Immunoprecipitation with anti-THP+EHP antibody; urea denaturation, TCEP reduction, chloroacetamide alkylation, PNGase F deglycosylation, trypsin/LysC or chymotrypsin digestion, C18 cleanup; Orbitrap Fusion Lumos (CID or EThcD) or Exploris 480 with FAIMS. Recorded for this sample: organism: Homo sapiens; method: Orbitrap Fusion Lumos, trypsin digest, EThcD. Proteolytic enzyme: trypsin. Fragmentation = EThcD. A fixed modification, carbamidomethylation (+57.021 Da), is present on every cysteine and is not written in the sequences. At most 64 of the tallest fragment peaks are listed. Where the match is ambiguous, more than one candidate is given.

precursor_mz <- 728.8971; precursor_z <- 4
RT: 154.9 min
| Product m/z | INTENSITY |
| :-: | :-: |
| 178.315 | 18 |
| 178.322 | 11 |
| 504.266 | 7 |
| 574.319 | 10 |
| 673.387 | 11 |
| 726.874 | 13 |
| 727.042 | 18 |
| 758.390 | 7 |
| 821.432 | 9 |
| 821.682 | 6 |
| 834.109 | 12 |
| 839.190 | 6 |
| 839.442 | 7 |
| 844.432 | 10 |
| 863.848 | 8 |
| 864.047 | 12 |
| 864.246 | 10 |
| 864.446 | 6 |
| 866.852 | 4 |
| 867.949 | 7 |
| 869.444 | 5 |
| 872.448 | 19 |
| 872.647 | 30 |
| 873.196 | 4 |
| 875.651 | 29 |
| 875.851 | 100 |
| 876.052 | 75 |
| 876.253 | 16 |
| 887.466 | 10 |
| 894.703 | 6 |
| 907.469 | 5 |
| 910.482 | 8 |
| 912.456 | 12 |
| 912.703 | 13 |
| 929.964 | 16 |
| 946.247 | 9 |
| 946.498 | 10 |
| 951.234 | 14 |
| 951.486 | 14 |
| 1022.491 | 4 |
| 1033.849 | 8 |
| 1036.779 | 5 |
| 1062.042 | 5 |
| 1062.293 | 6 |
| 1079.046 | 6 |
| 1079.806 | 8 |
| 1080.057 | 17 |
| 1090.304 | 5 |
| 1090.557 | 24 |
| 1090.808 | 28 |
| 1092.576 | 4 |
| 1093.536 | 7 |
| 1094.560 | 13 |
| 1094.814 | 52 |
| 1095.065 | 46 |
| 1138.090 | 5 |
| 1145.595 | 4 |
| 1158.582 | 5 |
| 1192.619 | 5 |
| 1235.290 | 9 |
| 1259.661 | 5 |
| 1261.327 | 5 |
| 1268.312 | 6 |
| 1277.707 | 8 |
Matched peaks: 504.27 = y8^2 | 946.50 = y15^2 | 1095.07 = y18^2 | 1145.60 = y19^2 | 834.11 = y21^3 | 864.45 = y14-17^2
Top hit: ALDLPITPAEFLEIREPLMSERFPK
Est. probability: 60%
Other contenders: n/a
Observed mass: 2911.559 Da